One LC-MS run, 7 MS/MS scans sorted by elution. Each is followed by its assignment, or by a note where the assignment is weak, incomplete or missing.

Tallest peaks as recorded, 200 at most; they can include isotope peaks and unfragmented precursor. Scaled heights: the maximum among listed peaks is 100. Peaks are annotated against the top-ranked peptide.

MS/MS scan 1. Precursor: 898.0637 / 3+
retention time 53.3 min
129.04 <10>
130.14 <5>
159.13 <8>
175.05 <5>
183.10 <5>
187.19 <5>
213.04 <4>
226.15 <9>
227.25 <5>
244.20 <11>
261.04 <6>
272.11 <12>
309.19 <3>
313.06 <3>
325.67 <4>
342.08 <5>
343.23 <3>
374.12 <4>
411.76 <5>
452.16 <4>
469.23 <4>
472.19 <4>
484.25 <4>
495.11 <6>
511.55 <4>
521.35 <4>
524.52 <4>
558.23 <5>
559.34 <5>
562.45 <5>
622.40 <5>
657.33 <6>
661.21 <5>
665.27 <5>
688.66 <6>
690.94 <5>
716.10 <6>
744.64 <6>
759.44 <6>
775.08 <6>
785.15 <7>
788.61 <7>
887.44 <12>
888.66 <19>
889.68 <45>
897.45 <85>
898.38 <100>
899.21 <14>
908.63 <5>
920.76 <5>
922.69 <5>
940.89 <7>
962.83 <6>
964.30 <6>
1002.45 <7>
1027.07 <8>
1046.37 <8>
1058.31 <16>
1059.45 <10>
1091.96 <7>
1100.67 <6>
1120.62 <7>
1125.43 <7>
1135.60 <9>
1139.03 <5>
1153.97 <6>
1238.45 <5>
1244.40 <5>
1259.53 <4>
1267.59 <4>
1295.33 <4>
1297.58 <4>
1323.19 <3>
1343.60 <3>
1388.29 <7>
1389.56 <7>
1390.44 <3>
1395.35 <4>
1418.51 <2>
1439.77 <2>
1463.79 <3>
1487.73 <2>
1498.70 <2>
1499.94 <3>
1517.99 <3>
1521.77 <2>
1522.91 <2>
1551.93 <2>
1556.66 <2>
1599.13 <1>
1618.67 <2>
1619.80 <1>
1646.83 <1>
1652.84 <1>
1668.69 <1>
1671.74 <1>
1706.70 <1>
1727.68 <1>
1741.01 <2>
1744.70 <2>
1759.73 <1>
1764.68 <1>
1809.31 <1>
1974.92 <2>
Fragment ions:
mz,ion
159.13,immonium W
244.20,b5-H2O++ or b3-H2O
272.11,y2
558.23,y5
657.33,y13-H2O++
744.64,y15++
759.44,y7
887.44,y9
1058.31,y11
1059.45,y11 isotope
1244.40,y12
1487.73,y15
Top hit: SSSGWGEVGQNDVGSWGNGANSNTAPR via the M+1 peak
Probability correct: 80%
Alternatives: SSSGWGEVGQNDVGSWGN(deam)GANSNTAPR - 15%
A deamidated peptide is hard to tell from a heavier isotope of the unmodified one.

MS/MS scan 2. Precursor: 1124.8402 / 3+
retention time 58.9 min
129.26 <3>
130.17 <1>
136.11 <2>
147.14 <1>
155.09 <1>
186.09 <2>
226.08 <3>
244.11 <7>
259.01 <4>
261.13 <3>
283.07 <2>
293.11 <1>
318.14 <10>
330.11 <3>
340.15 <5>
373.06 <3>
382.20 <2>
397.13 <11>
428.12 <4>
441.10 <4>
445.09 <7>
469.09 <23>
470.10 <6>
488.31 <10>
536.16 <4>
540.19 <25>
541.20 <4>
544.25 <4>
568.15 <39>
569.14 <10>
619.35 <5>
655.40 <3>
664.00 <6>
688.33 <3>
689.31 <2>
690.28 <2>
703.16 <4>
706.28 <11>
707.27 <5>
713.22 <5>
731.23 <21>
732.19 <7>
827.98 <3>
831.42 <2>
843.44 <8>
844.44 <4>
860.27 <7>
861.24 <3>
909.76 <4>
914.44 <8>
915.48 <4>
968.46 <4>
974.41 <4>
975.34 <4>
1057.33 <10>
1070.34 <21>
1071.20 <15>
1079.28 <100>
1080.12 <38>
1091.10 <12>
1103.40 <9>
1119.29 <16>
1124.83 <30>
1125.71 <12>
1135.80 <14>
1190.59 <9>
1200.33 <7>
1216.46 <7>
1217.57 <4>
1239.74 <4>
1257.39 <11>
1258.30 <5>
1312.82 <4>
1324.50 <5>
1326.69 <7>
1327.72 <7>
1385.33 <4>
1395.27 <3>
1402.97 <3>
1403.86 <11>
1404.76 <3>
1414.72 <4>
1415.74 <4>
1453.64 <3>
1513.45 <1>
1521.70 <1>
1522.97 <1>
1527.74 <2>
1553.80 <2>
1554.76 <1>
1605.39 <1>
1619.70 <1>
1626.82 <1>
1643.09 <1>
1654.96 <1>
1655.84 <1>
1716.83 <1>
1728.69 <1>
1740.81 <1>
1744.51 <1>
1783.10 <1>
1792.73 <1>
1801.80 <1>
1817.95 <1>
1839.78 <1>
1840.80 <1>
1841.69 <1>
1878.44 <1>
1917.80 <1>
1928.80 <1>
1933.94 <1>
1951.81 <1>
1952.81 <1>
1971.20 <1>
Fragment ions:
mz,ion
244.11,y2-NH3
259.01,b3
261.13,y2
318.14,y3
330.11,b4
441.10,a5
469.09,b5
470.10,b5 isotope
488.31,y5
540.19,a6
568.15,b6
569.14,b6 isotope
619.35,y6
664.00,y12++
688.33,y7-H2O
706.28,y7
707.27,y7 isotope
713.22,b7-H2O
731.23,b7
732.19,b7 isotope
827.98,y15++
843.44,y8
844.44,y8 isotope
860.27,b8
861.24,b8 isotope
914.44,y9
915.48,y9 isotope
974.41,b9
1079.28,y20++
1103.40,b10
1135.80,y21++
1200.33,y22++
1216.46,b11
1217.57,b11 isotope
1257.39,y23++
1326.69,y12
1327.72,y12 isotope
Top hit: SGNADVYENEIPGGQYTNLHFQAHSMGLGNK with an aluminium ion in place of three protons (+23.958 Da) (unlocalised)
Probability correct: 90%

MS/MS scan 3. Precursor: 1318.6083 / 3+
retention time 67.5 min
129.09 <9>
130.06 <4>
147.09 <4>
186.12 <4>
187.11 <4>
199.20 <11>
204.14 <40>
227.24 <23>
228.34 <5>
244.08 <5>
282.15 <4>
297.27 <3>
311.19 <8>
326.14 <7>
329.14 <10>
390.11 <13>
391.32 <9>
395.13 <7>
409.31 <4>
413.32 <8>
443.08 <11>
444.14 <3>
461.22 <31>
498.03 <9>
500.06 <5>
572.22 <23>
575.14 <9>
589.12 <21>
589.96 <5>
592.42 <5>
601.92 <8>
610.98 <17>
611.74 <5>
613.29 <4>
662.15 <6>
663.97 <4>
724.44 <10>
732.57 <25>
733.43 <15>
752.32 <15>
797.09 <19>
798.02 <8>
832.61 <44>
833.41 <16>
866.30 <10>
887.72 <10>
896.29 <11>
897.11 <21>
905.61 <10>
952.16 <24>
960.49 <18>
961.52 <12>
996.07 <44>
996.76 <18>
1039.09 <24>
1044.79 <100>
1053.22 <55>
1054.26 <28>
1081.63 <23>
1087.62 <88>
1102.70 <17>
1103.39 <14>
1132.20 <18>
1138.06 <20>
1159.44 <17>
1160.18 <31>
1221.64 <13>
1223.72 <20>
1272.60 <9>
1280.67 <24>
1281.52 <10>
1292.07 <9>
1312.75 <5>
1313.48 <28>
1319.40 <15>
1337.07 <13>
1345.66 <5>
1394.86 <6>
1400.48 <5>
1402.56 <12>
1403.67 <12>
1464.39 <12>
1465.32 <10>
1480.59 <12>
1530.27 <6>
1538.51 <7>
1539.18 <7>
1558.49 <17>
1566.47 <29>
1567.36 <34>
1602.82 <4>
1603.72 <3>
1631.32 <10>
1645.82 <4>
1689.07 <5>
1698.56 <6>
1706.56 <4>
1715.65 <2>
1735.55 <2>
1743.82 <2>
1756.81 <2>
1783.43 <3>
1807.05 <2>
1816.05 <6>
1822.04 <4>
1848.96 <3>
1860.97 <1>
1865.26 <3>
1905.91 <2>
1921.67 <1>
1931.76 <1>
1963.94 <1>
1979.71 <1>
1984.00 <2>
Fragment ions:
mz,ion
129.09,y1-H2O
147.09,y1
186.12,y2-H2O
187.11,y2-NH3
199.20,a2
204.14,y2
227.24,b2
390.11,y4
409.31,b4-H2O
461.22,y5
572.22,y6-NH3
589.12,y6
589.96,y6 isotope
724.44,b13++
752.32,y7
897.11,y16++
952.16,b17++ or y17-H2O++
960.49,b9
961.52,b9 isotope
1081.63,b19++
1221.64,y11
1312.75,precursor-H2O+++
1402.56,b25++
Top hit: LLISMCQGNRDESQNVNMQQAEQDAQ(deam)RLYQAGEGK
Probability correct: 30%
Alternatives: LLISMCQGNRDESQNVNMQQAEQDAQR(cit)LYQAGEGK - 25%; LLISMCQGNRDESQNVNMQQAEQDAQRLYQ(deam)AGEGK - 10%; LLISMCQGN(deam)RDESQNVNMQQAEQDAQRLYQAGEGK - 10%
These differ only in where the modification sits.

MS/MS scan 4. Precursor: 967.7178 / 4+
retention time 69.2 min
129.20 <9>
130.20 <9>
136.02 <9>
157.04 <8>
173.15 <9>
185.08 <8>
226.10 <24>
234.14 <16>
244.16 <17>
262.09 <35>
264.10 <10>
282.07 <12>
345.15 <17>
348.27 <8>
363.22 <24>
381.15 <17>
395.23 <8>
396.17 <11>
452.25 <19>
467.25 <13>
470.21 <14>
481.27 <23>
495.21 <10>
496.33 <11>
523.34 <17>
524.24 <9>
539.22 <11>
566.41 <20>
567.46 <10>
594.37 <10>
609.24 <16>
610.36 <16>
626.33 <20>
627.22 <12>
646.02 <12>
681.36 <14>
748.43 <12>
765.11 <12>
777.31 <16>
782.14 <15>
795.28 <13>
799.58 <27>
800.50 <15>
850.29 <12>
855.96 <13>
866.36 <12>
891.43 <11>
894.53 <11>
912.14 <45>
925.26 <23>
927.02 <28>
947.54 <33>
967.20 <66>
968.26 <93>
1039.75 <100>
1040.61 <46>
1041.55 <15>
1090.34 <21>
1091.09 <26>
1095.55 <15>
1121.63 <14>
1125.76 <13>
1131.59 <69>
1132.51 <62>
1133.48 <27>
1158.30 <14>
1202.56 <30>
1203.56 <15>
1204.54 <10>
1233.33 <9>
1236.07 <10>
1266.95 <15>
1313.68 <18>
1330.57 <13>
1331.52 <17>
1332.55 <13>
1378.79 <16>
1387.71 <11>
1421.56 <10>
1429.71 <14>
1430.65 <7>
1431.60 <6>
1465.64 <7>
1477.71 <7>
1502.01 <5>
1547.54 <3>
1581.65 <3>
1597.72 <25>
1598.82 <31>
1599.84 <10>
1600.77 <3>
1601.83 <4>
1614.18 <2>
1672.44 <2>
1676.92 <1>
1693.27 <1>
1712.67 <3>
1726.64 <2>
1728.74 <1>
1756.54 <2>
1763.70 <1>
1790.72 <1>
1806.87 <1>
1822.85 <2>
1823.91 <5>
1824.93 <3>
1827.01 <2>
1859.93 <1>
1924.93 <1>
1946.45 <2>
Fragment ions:
mz,ion
129.20,y1-H2O
136.02,immonium Y
234.14,a2
244.16,b2-H2O
262.09,b2
345.15,b3-H2O
363.22,b3
395.23,y6++
566.41,y10++
609.24,b5
626.33,y5
777.31,b7-H2O
795.28,b7
799.58,y15++
866.36,b8
912.14,y17++
947.54,y18++
1039.75,y20++
1090.34,y21++
1095.55,b11
1125.76,y22++
1131.59,y10
1132.51,y10 isotope
1202.56,y11
1203.56,y11 isotope
1313.68,y12-NH3
1330.57,y12
1429.71,y13
1430.65,y13 isotope
1465.64,y30++
1597.72,y15
1726.64,b36++
1822.85,y17
Top hit: NFTMDSVAAASPPSVAAATPSAPQPAVQAPGSTYPNHMK via the M+1 peak
Probability correct: 98%
Molecular formula: C168H260N46O55S2
Calculated monoisotopic mass: 3865.8404 Da

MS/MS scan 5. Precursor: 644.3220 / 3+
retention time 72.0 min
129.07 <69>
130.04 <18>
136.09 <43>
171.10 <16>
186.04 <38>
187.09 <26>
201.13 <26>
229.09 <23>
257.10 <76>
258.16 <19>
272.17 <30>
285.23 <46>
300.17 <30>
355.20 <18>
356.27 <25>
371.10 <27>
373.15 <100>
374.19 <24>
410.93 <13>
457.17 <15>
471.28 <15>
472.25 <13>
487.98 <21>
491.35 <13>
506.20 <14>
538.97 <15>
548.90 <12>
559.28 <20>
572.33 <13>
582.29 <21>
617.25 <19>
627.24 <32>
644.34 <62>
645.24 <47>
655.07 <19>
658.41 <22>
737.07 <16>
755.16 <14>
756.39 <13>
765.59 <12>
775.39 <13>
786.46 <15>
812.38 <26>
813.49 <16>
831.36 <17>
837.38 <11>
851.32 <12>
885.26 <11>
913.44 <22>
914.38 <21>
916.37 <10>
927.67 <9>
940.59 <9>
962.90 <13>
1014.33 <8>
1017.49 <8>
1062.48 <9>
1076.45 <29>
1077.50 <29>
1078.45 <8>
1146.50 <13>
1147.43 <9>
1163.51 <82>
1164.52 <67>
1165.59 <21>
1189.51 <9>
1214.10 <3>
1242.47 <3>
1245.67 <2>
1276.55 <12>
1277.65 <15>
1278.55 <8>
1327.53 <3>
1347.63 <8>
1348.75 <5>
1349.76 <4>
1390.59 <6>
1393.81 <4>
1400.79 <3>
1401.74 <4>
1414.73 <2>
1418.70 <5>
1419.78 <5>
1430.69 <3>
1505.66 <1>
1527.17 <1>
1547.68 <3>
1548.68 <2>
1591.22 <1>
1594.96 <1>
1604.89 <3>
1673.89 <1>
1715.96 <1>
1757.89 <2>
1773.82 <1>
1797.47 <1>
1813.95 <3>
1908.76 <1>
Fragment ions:
mz,ion
129.07,b2
136.09,immonium Y
186.04,b3
257.10,a4 or b6++
285.23,b4
355.20,y3-H2O
356.27,y3-NH3 or a5
373.15,y3
374.19,y3 isotope
457.17,y9++
471.28,y4-NH3
538.97,y10++
559.28,y5
582.29,y11++
658.41,y6
765.59,y15-H2O++
812.38,y8
813.49,y8 isotope
913.44,y9
1076.45,y10
1146.50,y11-NH3
1147.43,y11-NH3 isotope
1163.51,y11
1164.52,y11 isotope
1276.55,y12
1347.63,y13
1348.75,y13 isotope
1400.79,y14-H2O
1401.74,y14-NH3
1418.70,y14
1419.78,y14 isotope
1547.68,y15
1548.68,y15 isotope
Top hit: AGGVVEAAISYTGD(-h2o)VADPTR
Probability correct: 85%
Molecular formula: C83H131N23O30
Calculated monoisotopic mass: 1929.9432 Da
Precursor mass error: +0.5 ppm

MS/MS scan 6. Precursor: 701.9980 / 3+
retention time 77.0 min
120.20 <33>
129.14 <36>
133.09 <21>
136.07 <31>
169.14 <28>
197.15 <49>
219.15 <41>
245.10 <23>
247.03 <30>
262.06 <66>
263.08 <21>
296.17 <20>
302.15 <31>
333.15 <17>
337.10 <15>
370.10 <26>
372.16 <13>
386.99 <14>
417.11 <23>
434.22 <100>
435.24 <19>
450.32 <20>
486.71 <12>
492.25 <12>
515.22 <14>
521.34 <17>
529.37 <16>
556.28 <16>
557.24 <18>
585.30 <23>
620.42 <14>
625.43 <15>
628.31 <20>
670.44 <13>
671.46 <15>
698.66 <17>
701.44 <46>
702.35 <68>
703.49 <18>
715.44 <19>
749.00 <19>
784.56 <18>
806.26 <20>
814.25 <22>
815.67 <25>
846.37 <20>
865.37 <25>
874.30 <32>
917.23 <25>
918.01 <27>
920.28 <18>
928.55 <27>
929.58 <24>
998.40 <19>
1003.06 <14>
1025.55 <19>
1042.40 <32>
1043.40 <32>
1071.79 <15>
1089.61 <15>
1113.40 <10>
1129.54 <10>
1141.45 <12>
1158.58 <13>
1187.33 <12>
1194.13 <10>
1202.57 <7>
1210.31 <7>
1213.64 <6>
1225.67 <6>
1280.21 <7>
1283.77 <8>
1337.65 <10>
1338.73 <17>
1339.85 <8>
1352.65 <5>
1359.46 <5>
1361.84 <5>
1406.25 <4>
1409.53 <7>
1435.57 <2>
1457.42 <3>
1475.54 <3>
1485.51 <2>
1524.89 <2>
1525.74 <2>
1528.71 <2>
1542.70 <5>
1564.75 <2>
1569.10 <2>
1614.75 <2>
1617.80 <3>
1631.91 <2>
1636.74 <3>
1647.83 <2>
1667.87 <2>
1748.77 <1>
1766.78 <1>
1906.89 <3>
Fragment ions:
mz,ion
120.20,immonium F
133.09,y1
245.10,b2-NH3
262.06,b2 or y2-H2O
333.15,b3
337.10,y3
417.11,y4-NH3
434.22,y4
435.24,y4 isotope
450.32,b9++
529.37,b5 or y10++
585.30,y6-NH3
628.31,b6
920.28,y9
1475.54,y14
1748.77,b17-H2O
1766.78,b17
Top hit: FNAPVVPSSFHFGNPAPGM(ox)N via the M+1 peak
Probability correct: 90%
Molecular formula: C96H135N25O27S
Calculated monoisotopic mass: 2101.9680 Da

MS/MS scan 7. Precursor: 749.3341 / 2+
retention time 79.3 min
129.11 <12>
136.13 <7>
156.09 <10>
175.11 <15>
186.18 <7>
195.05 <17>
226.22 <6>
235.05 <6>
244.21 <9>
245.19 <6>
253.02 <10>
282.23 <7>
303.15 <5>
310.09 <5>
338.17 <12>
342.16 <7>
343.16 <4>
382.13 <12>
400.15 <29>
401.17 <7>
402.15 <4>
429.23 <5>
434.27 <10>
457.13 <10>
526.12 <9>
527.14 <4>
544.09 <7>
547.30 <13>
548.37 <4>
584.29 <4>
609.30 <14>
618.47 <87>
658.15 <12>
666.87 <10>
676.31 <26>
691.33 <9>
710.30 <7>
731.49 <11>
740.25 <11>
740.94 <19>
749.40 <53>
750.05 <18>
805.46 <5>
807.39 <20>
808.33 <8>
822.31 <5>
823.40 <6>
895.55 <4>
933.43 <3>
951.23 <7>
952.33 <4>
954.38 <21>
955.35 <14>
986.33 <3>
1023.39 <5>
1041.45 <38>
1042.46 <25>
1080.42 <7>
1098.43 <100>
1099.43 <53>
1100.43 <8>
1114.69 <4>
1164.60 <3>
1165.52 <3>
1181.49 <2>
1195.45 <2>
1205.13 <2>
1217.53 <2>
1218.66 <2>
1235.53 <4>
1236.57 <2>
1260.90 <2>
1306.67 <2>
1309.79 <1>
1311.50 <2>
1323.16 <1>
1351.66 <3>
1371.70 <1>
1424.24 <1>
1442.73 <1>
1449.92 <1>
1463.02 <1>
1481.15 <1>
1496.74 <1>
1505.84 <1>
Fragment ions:
mz,ion
175.11,y1
235.05,a2
303.15,y2
382.13,b3-H2O
400.15,b3
401.17,b3 isotope
429.23,a4
434.27,y3
457.13,b4
526.12,b5-H2O
544.09,b5
547.30,y4
548.37,y4 isotope
609.30,y10-H2O++
618.47,y10++
666.87,y11-H2O++
676.31,y5
691.33,b6
740.25,precursor-H2O++
807.39,y6
808.33,y6 isotope
822.31,b7
933.43,b8-H2O
951.23,b8
952.33,b8 isotope
954.38,y7
955.35,y7 isotope
1023.39,y8-H2O
1041.45,y8
1042.46,y8 isotope
1080.42,y9-H2O
1098.43,y9
1099.43,y9 isotope
1195.45,b10
1217.53,y10-H2O
1235.53,y10
1236.57,y10 isotope
Top hit: FDHGSFMEIMQR
Probability correct: 99%
Molecular formula: C65H96N18O19S2
Calculated monoisotopic mass: 1496.6541 Da
Precursor mass error: -0.3 ppm

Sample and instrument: Sample from Xenopus laevis. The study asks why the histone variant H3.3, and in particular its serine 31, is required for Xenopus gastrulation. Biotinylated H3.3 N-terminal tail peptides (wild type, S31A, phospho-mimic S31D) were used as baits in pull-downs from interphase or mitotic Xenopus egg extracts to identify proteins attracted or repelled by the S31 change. Conditions of this sample: material: egg extract; extract: biotinylated H3.3 N-terminal tail peptide pull-down, streptavidin beads. Proteins were proteolysed with trypsin. These are HCD spectra acquired on Orbitrap Fusion. The fragment scans are low resolution (about ±0.5 m/z).